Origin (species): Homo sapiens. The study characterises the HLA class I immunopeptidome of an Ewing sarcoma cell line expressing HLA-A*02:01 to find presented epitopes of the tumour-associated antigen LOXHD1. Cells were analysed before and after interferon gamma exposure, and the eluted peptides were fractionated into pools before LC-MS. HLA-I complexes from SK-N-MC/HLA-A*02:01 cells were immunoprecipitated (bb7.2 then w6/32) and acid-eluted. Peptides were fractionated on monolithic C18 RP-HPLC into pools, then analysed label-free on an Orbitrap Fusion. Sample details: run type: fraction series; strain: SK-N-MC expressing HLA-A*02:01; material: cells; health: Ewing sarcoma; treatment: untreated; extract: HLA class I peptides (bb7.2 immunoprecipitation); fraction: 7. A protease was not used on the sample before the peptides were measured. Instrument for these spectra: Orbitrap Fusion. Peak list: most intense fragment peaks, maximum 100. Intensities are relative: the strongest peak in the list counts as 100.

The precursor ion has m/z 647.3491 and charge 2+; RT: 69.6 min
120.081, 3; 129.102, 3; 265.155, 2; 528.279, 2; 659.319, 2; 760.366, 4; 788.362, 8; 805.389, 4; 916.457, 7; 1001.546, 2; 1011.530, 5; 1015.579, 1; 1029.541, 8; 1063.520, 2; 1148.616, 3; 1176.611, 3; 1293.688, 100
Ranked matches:
  RLEEMEKIFV (confidence 0.99)
PTMs: none | Formula: C58H96N14O17S | Calculated monoisotopic mass: 1292.6799 Da | Explained intensity: 94% | Backbone bonds with an ion: 6 of 9 | Protein: Cap-specific mRNA (nucleoside-2'-O-)-methyltransferase 1 (CMTR1, Q8N1G2) | Position in protein: 708-717 | Taxon: Homo sapiens | Observed mass: 1292.684 Da
Fragment ions:
prec 1293.69
b(8) 1029.54
b(6) 788.36
b(7) 916.46
b(8)-H2O 1011.53
a(6) 760.37
a(9) 1148.62
b(9) 1176.61
imm F 120.08
b(4) 528.28
a(8) 1001.55
y(2) 265.16
b(5) 659.32